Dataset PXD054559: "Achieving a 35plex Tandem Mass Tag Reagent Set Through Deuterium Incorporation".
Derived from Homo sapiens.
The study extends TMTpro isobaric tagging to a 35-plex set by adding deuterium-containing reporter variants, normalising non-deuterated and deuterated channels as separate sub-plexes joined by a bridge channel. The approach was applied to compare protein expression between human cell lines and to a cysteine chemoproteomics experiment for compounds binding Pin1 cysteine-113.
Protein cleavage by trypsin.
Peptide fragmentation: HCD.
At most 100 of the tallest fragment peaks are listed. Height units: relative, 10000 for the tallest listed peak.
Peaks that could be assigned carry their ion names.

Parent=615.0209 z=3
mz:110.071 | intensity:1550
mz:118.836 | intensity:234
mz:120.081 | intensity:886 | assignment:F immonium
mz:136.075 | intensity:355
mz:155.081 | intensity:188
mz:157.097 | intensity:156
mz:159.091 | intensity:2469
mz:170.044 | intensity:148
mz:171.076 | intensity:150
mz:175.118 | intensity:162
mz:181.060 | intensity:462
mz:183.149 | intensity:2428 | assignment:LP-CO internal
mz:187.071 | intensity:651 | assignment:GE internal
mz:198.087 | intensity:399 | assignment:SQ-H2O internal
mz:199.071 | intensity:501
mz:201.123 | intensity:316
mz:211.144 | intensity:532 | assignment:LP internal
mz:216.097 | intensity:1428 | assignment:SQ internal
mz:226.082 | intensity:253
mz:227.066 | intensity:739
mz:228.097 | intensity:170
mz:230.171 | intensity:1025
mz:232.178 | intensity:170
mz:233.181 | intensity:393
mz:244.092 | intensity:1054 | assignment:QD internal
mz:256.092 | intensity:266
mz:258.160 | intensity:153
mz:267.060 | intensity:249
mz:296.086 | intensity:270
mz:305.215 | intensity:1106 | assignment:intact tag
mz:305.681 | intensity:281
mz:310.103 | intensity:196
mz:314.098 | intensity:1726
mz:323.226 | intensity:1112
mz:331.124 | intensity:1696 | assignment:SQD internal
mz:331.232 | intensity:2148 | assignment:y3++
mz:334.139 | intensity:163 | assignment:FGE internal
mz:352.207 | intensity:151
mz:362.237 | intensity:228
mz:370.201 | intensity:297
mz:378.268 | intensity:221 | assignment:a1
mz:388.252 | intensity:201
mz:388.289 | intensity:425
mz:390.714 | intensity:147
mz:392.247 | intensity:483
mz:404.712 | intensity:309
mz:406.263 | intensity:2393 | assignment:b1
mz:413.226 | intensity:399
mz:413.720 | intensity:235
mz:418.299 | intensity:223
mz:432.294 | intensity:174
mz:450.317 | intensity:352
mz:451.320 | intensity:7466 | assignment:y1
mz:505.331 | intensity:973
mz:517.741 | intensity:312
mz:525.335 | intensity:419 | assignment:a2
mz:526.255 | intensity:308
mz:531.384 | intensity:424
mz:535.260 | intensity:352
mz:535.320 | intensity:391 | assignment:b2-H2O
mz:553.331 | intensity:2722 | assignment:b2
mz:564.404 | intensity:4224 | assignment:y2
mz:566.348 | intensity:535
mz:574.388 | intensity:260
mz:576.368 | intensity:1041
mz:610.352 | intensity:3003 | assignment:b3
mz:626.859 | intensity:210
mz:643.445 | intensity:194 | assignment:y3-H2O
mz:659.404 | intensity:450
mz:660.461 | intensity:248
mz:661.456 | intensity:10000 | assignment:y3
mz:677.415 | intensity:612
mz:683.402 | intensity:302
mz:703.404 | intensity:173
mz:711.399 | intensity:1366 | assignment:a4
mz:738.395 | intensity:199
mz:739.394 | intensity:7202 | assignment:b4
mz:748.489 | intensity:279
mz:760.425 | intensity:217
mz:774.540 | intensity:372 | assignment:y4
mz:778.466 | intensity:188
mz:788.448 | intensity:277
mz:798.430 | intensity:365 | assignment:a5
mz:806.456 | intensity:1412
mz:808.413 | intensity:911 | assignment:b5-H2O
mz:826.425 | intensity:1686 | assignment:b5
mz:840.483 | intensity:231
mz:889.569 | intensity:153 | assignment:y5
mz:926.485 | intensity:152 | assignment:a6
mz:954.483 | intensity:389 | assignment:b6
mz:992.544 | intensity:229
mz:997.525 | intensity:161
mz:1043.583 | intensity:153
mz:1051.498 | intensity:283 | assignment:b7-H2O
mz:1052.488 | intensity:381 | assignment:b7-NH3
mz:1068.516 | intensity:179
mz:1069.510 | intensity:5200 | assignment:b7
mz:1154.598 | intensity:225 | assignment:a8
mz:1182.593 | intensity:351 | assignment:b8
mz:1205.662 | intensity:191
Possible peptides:
1. [+304.2071]-TFGESQDLPLK[+304.2071], 99%
Molecular formula: C71[13C]14H137N15[15N]4O25
Precursor mass error: +1.3 ppm
Backbone bonds with an ion: 10 of 10
Source protein: Transcription regulator protein BACH1 (BACH1, O14867)
Residues: 360-370
Observed mass: 1842.041 Da
Residues whose order the peaks leave open: none